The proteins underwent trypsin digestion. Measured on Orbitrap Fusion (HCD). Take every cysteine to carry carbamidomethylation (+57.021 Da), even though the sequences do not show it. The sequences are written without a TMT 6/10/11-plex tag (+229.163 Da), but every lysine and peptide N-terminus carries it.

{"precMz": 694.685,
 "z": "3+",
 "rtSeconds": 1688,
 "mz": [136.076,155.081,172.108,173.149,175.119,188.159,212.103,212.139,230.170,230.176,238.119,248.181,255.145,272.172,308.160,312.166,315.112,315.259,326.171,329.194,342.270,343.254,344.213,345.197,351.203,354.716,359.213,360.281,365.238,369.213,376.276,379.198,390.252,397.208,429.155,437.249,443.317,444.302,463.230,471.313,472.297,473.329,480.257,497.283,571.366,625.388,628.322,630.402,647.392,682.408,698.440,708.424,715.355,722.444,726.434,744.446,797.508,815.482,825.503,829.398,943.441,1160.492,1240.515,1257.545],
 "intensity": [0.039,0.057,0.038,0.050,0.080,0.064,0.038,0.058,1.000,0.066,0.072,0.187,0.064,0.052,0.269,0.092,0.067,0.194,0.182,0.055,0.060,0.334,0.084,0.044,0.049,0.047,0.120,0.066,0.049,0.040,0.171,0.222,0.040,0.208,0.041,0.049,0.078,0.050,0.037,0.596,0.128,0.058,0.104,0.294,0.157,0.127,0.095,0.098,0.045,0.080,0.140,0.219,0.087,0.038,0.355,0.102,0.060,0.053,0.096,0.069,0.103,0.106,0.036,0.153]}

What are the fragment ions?
y(1) +R: 175.119
y(2) +P: 272.172
y(3) +G: 329.194
y(5) +PA: 497.283
y(6) +M: 628.322
y(7) +S: 715.355
y(8) +N: 829.398
y(9) +N: 943.441
y(11) +GC: 1160.492
y(12) +P: 1257.545
b(1) +I: 343.254
b(2) +Q: 471.313
b(4) +PG: 625.388
b(5) +T: 726.434
b(6) +V: 825.503
y(2)-NH3: 255.145
y(3)-NH3: 312.166
y(5)-NH3: 480.257
y(12)-NH3: 1240.515
b(5)-H2O: 708.424
a(1): 315.259
a(2): 443.317
a(5): 698.440
a(6): 797.508
internal-PG: 155.081
internal-PGC: 315.112
internal-PGCN: 429.155
tag ion: 230.170

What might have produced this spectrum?
IQPGTVPGCNNSMPAGPR
Assignment confidence: 0.99